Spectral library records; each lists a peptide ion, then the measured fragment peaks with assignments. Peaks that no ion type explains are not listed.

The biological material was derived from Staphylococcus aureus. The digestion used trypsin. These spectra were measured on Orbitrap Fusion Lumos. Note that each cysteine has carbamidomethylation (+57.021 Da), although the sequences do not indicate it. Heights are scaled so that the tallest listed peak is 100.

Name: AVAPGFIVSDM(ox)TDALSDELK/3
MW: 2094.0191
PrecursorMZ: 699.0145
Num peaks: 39
120.081 6 Imm-F
129.102 7 y1-H2O
143.117 66 a2
147.112 14 y1
155.081 20 int(PG)
171.112 91 b2
203.065 9 int(SD)
226.117 6 int(APG)
242.149 23 b3
260.196 20 y2
261.158 6 int(FI)
263.069 7 int(DM(ox))
302.149 58 int(PGF)
318.179 6 int(GFI)
332.108 17 int(SDE)
350.101 10 int(SDM(ox))
371.228 11 y3-H2O
373.186 17 int(APGF)
389.239 11 y3
415.233 66 int(PGFI)
445.192 9 int(LSDE)
504.266 13 y4
514.302 37 int(PGFIV)
543.293 17 b6
591.298 100 y5
656.375 25 b7
704.381 68 y6
775.419 88 y7
890.446 77 y8
973.471 8 y9-H2O
991.491 64 y9
1074.533 15 y10-CH4SO
1138.526 12 y10
1253.561 16 y11
1276.590 61 y12-CH4SO
1322.580 16 y12-H2O
1340.589 31 y12
1375.661 16 y13-CH4SO
1439.650 28 y13
How sure: confident

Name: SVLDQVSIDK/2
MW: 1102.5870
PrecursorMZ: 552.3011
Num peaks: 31
129.102 1 y1-H2O
147.113 3 y1
159.113 68 a2
185.165 1 int(VL-CO)
187.108 25 b2
201.124 3 int(SI)
213.159 1 int(VL)
229.119 4 int(LD)
244.093 3 int(DQ)
244.132 1 y2-H2O
262.141 7 y2
297.157 1 int(QVS-H2O)
300.192 2 b3
315.168 3 int(QVS)
343.161 3 int(DQV)
345.199 1 y6²⁺
357.178 9 int(LDQ)
375.225 5 y3
428.251 2 int(QVSI)
430.193 2 int(DQVS)
456.246 3 int(VLDQ)
462.256 21 y4
525.269 4 b5-H2O
543.274 3 b5
561.326 12 y5
672.358 7 y6-NH3
689.384 18 y6
787.387 3 y7-NH3
804.411 52 y7
899.485 4 y8-H2O
917.493 100 y8
How sure: confident

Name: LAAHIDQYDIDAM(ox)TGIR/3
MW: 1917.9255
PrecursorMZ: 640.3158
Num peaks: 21
110.071 5 Imm-H
136.075 30 Imm-Y
157.133 7 a2
175.119 7 y1
345.221 8 y3
365.227 11 a4
393.224 14 b4
446.270 21 y4
478.315 9 a5
506.303 10 b5
529.304 13 y5-CH4SO
593.311 16 y5
600.349 34 y6-CH4SO
621.333 14 b6
664.342 27 y6
715.375 65 y7-CH4SO
749.394 46 b7
779.373 67 y7
892.452 20 y8
943.488 21 y9-CH4SO
1027.485 100 b9
How sure: confident

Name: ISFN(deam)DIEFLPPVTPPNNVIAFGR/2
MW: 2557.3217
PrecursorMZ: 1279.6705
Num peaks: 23
378.128 1 int(FN(deam)D)
390.201 3 int(IEF)
395.227 2 int(PPVT)
450.244 1 y4
465.161 1 int(SFN(deam)D)
473.189 1 int(N(deam)DIE)
560.235 2 b5-H2O
578.246 1 b5
776.439 3 y7
949.431 2 b8-H2O
967.444 1 b8
987.532 2 y9
1067.561 3 y10-NH3
1084.589 24 y10
1185.637 6 y11
1284.706 1 y12
1381.758 9 y13
1460.799 2 y14-H2O
1461.787 9 y14-NH3
1478.810 100 y14
1591.896 9 y15
1738.968 2 y16
1739.961 3 y16+i
How sure: fairly confident

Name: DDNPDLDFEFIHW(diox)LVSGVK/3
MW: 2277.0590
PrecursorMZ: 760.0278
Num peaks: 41
110.071 4 Imm-H
120.080 17 Imm-F
129.101 6 y1-H2O
130.085 5 y1-NH3
147.112 12 y1
185.091 5 int(PD-CO)
201.123 9 int(DL-CO)
203.065 15 a2
213.086 18 int(PD)
229.118 4 int(DL)
230.077 4 int(DN)
231.060 22 b2
235.107 4 int(DF-CO)
263.102 4 int(DF)
277.117 5 int(FE)
303.202 6 y3
326.171 6 int(PDL)
344.144 6 int(DLD)
345.104 7 b3
390.235 20 y4
392.144 7 int(DFE)
441.198 22 int(PDLD)
489.303 9 y5
540.158 6 b5-NH3
568.290 5 int(HW(diox)LV)
588.267 4 int(PDLDF)
602.387 8 y6
717.311 8 int(PDLDFE)
803.428 7 y7-NH3
820.456 30 y7
957.514 100 y8
1070.601 37 y9
1217.667 52 y10
1328.703 7 y11-H2O
1346.712 27 y11
1493.778 59 y12
1590.791 5 y13-H2O
1608.814 56 y13
1721.898 46 y14
1836.909 43 y15
1933.972 87 y16
How sure: fairly confident